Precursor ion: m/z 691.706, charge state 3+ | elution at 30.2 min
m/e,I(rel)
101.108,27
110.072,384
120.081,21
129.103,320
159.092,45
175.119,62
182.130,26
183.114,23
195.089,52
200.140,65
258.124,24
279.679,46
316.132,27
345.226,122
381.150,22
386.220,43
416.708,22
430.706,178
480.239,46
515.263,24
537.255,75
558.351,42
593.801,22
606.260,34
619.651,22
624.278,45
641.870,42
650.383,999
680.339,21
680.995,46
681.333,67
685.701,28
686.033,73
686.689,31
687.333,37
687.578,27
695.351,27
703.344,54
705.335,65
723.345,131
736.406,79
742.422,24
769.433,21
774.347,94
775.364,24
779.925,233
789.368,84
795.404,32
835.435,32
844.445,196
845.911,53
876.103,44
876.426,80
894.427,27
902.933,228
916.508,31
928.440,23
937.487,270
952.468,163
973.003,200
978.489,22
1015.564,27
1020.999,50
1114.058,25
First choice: KAWESGDPGIVFIDRINR - 90%
PTMs: none
Chemical formula: C93H145N27O27
Intensity explained: 51%
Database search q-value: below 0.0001
Protein match: Vitamin B12-dependent ribonucleotide reductase (DVU_3379, Q725P5)
Residues: 276-293
Stretches of unproven order: G6-D7, P8-D14, R15-N17
Peak labels:
101.11 → a1
120.08 → imm F
159.09 → imm W
175.12 → y1
182.13 → b2-H2O
183.11 → b2-NH3
200.14 → b2
258.12 → int AW
279.68 → y4^2
316.13 → int WE
386.22 → b3
515.26 → b4
558.35 → y4
641.87 → y11-NH3^2
650.38 → y11^2
685.70 → precursor-H2O^3
686.03 → precursor-NH3^3
736.41 → y13^2
769.43 → y6-NH3
774.35 → b7
779.93 → y14^2
835.44 → y15-H2O^2
844.45 → y15^2
916.51 → y7-NH3
937.49 → y16^2
973.00 → y17^2
1015.56 → y8-NH3

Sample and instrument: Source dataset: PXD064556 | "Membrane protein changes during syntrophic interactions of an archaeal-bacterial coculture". Species listed for the study: Nitratidesulfovibrio vulgaris str. Hildenborough and Methanococcus maripaludis S2. Sample details: material: whole cells; medium: CCMA medium, anaerobic, 37 °C; time: stationary phase. For digestion, trypsin was used. Fragmentation by HCD; spectra measured on Orbitrap Exploris 480.